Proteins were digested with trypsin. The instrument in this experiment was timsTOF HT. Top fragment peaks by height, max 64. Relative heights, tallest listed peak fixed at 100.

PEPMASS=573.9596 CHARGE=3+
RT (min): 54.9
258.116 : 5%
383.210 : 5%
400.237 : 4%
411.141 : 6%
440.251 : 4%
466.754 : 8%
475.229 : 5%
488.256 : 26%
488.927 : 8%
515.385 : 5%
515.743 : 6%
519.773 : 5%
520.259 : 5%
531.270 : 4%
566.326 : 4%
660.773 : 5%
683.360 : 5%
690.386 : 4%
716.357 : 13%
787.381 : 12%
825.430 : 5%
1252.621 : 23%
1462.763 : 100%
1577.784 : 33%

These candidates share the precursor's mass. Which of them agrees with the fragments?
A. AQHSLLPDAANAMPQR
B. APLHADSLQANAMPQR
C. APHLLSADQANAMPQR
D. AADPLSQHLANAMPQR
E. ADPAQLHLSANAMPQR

(D)

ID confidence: 0.99
Explained peaks: [(400.237, "y3"), (531.270, "y4"), (716.357, "y6"), (787.381, "y7"), (1252.621, "y11"), (683.360, "y12^2"), (1462.763, "y13"), (488.256, "y13^3"), (1577.784, "y14"), (383.210, "y3-NH3")]